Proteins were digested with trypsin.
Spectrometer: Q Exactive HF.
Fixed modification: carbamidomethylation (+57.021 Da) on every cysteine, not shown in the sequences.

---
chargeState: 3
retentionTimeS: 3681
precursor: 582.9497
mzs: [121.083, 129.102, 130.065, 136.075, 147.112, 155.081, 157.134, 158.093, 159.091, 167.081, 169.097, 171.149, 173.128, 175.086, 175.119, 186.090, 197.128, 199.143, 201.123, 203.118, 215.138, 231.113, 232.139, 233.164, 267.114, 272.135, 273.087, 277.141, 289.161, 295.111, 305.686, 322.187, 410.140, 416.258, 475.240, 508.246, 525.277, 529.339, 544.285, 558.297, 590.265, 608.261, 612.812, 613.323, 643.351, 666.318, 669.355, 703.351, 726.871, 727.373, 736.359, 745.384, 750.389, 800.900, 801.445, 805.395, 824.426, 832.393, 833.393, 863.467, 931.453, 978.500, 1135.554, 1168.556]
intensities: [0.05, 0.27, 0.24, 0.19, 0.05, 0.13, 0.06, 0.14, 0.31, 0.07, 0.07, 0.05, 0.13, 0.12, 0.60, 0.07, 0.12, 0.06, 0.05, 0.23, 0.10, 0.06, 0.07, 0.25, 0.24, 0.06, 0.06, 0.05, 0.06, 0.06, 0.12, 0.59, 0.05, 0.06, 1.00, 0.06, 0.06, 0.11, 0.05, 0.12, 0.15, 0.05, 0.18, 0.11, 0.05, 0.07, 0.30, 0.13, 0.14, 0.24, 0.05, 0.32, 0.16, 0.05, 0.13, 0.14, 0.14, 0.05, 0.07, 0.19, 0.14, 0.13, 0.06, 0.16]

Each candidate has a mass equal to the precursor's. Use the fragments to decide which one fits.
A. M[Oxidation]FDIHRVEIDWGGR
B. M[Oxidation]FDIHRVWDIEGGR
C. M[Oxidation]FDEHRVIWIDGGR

The answer is A, M[Oxidation]FDIHRVEIDWGGR.

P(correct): 0.99
Explained peaks:
  158.093 y1-NH3
  159.091 immonium W
  175.119 y1
  231.113 b2-CH4SO
  232.139 y2
  267.114 a2
  272.135 y3-NH3
  289.161 y3
  295.111 b2
  410.140 b3
  475.240 y4
  544.285 y9(2+)
  590.265 y5
  612.812 y10(2+)
  669.355 y11(2+)
  703.351 y6
  726.871 y12(2+)
  727.373 y12(2+) M+1
  832.393 y7
  931.453 y8